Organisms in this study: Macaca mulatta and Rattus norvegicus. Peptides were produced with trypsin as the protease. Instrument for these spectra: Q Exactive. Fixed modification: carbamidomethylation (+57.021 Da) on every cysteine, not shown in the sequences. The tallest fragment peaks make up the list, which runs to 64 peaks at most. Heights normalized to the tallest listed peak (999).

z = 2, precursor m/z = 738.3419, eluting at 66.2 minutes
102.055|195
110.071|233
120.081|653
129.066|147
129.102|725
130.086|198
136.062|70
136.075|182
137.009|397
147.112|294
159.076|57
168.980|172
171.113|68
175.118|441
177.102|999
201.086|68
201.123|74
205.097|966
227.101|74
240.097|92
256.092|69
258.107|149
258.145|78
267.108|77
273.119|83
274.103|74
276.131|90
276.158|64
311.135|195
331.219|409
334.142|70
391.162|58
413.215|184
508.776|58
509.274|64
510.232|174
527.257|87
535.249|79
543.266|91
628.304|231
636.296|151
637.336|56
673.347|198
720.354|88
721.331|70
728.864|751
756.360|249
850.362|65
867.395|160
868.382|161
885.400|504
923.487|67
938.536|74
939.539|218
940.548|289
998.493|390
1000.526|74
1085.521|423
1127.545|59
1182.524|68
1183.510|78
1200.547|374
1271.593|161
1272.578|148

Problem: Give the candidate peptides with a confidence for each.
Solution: GFADSLEQTNHEK
Confidence: near certain, 99%

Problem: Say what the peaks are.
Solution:
immonium E: 102.055
immonium H: 110.071
immonium F: 120.081
y1-18: 129.102
y1-17: 130.086
y1: 147.112
a2: 177.102
internal SL: 201.123
b2: 205.097
internal EQ-18: 240.097
internal ADS-18: 256.092
internal EQ: 258.107
y2-18: 258.145
internal HE: 267.108
internal ADS: 274.103
b3: 276.131
y2: 276.158
internal FAD: 334.142
b4: 391.162
y3: 413.215
y4-17: 510.232
y4: 527.257
y9(2+): 543.266
y5: 628.304
y11(2+): 636.296
y6: 756.360
y7-18: 867.395
y7-17: 868.382
y7: 885.400
y8: 998.493
y9: 1085.521
b11-18: 1182.524
b11-17: 1183.510
b11: 1200.547
y11: 1271.593

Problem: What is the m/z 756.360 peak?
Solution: Assignment for m/z 756.360: y6, i.e. the last 6 residues (QTNHEK), charge 1+.

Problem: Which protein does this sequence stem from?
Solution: Reticulon (RTN4, F6UZQ6, Macaca mulatta), residues 425 to 437; the same sequence is also encoded elsewhere (other genes: 1).

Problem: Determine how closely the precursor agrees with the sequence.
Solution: The computed m/z is 738.3417; the error is therefore +0.3 ppm.

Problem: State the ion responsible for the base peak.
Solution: m/z 177.102 is identified as a2, representing the first 2 residues (GF), charge 1+, minus CO.